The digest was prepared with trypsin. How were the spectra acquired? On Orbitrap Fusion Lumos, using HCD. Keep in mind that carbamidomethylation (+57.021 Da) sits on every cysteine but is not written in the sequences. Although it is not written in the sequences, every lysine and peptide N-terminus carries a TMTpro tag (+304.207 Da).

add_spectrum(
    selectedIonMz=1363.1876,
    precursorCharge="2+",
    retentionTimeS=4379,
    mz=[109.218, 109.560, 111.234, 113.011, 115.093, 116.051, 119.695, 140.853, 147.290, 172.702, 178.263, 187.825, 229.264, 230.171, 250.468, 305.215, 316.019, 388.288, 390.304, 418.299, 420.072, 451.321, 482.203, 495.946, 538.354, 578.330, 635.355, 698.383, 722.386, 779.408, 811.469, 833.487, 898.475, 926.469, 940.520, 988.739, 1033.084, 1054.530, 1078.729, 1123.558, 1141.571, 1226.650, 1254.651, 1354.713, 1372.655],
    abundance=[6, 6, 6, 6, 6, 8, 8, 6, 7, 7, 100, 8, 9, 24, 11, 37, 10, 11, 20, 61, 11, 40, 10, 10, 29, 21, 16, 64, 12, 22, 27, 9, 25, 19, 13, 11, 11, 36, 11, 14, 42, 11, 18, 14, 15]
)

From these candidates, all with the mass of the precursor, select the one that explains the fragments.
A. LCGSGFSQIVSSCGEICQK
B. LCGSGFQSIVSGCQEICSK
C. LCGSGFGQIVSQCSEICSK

B fits best. Matched fragment ions of the b and y series: 10 for A, 15 for B and 11 for C.

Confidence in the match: secure, 99%
Explained peaks:
tag ion 305.215
a(1) 390.304
b(1) 418.299
y(1) 451.321
y(2) 538.354
b(2) 578.330
b(3) 635.355
y(3) 698.383
b(4) 722.386
b(5) 779.408
y(4) 811.469
a(6) 898.475
b(6) 926.469
y(5) 940.520
b(7) 1054.530
b(8)-H2O 1123.558
b(8) 1141.571
a(9) 1226.650
b(9) 1254.651
y(9) 1372.655